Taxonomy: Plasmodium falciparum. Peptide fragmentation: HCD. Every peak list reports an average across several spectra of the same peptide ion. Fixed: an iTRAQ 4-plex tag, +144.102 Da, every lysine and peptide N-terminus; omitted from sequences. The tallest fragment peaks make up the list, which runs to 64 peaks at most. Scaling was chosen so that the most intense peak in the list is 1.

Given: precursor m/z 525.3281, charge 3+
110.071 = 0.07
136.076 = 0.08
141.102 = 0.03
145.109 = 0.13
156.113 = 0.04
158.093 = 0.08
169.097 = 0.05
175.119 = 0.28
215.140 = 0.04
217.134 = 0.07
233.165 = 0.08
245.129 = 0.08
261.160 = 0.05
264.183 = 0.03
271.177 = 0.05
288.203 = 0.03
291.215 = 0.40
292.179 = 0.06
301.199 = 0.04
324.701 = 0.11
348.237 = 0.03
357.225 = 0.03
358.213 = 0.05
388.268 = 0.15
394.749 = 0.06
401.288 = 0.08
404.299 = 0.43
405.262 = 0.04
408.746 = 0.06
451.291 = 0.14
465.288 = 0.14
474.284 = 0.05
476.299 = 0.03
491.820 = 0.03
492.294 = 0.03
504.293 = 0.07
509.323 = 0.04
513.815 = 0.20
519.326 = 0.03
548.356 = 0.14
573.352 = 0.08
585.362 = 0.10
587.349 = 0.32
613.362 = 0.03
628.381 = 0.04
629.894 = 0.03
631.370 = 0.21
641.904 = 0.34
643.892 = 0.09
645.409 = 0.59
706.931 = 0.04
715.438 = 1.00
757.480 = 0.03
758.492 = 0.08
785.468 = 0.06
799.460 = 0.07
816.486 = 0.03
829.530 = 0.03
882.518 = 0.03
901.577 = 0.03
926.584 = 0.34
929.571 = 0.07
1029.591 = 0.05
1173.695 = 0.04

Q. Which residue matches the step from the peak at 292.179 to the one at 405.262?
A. It works out to 113.083, which fits leucine or isoleucine (L/I) (residue mass 113.084).

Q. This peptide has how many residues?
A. It has 12 residues.

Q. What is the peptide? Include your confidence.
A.
1. FLSRPALPFILR, 99%

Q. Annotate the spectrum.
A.
141.102,internal PA-CO
145.109,tag ion
158.093,y1-NH3
169.097,internal PA
175.119,y1
217.134,internal PF-CO
233.165,internal FI-CO
245.129,internal PF
261.160,internal FI
264.183,a1
271.177,y2-NH3
288.203,y2
292.179,b1
324.701,b4 2+
357.225,internal LSR
358.213,internal LPF
401.288,y3
405.262,b2
408.746,b6 2+
465.288,b7 2+
474.284,b3-H2O
492.294,b3
513.815,b8 2+
519.326,precursor-H2O 3+
548.356,y4
585.362,y10 2+
587.349,b9 2+
628.381,y5-NH3
631.370,b4-NH3
641.904,y11 2+
643.892,b10 2+
645.409,y5
758.492,y6
799.460,b6-NH3
816.486,b6
829.530,y7
901.577,a7
926.584,y8
929.571,b7
1173.695,b9

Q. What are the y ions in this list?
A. y1, y2, y3, y4, y5, y6, y7, y8, y10 and y11.

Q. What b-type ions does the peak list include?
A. b1, b2, b3, b4, b6, b7, b8, b9 and b10.

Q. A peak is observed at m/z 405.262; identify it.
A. At m/z 405.262 the ion is b2, which denotes the first 2 residues (FL), charge 1+.